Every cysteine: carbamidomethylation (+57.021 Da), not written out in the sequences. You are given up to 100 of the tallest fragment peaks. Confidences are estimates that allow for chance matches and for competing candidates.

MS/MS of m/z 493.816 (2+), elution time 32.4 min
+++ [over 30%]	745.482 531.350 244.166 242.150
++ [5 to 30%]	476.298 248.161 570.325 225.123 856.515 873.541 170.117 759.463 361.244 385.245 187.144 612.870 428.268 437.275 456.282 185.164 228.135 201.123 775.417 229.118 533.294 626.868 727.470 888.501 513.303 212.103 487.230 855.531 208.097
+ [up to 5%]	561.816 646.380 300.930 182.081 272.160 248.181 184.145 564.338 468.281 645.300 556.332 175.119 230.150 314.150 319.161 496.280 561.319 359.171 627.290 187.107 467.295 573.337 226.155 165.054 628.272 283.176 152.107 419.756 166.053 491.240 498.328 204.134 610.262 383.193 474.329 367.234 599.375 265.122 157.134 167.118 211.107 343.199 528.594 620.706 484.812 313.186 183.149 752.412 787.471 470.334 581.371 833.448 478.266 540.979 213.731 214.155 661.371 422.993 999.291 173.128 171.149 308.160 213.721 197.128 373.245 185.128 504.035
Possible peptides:
1) LQK[hydroxyisobutyryl]GLLTK: 90%
Mods: hydroxyisobutyrylation on K3
Monoisotopic mass: 985.6172 Da
Intensity explained: 51%
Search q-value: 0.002
Precursor neutral mass: 985.617 Da
Stretches of unproven order: T7-K8
Annotated peaks: 248.161 is y2, 361.244 is y3, 474.329 is y4, 531.350 is y5, 745.482 is y6, 373.245 is y6++, 873.541 is y7, 437.275 is y7++, 242.150 is b2, 456.282 is b3, 513.303 is b4, 230.150 is y2-H2O, 727.470 is y6-H2O, 855.531 is y7-H2O, 856.515 is y7-NH3, 428.268 is y7-H2O++, 225.123 is b2-NH3, 496.280 is b4-NH3, 214.155 is a2, 484.812 is precursor-H2O++, 244.166 is int K[hydroxyisobutyryl]G-CO, 272.160 is int K[hydroxyisobutyryl]G, 343.199 is int QK[hydroxyisobutyryl], 385.245 is int K[hydroxyisobutyryl]GL, 498.328 is int K[hydroxyisobutyryl]GLL

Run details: Digested with trypsin. Instrument and fragmentation method: Q Exactive HF, HCD.